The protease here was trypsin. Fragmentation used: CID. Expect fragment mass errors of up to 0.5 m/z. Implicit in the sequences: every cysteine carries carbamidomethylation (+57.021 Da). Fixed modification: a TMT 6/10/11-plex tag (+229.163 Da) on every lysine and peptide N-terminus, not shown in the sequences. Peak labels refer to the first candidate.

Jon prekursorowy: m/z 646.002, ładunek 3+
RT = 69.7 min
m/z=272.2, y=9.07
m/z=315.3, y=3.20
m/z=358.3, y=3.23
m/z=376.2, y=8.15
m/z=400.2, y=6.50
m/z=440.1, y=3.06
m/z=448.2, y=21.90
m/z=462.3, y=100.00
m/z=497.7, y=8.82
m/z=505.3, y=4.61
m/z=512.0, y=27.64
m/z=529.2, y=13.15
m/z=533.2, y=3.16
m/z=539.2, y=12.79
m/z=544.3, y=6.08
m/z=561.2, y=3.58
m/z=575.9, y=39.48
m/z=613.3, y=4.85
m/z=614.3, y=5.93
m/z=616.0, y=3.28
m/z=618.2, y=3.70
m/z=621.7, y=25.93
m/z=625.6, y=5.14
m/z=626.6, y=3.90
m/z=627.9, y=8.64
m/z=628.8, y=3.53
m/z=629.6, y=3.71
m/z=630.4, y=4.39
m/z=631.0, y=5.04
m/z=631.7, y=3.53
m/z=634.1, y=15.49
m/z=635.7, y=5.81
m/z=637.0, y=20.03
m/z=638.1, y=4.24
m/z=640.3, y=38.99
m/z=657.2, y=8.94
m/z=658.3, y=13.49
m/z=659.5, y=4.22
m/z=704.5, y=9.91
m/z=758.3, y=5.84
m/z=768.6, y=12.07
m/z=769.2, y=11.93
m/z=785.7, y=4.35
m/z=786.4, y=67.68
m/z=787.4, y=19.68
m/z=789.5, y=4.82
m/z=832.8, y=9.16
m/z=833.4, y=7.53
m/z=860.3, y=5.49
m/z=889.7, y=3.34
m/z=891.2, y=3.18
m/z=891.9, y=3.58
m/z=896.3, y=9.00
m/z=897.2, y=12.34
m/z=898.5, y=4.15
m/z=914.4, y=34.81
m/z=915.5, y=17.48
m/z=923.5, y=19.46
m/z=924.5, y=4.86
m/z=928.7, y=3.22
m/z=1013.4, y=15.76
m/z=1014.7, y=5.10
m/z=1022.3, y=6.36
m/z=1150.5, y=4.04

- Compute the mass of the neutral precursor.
  Applying (m/z − 1.00728) × 3 yields 1934.984 Da.

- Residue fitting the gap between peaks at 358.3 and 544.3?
  Observed difference: 186.0. Matching residue: tryptophan (W). Residue mass: 186.1.

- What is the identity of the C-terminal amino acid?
  R, that is, arginine.

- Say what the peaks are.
  272.2 y2
358.3 b1
400.2 y3
462.3 b5(2+)
512.0 b6(2+)
529.2 y4
544.3 b2
575.9 y9(2+) or b7(2+)
657.2 b3
658.3 y5
704.5 b9(2+)
786.4 y6 or b4
832.8 b11(2+)
914.4 y7
915.5 y7 13C
923.5 b5
924.5 b5 13C
1013.4 y8

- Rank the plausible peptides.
  QWLEHVQQEEQPR
Estimated confidence: very strong, 99%

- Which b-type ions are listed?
  b1, b2, b3, b5, b6, b9 and b11.

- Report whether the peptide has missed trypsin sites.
  Missed sites: 0.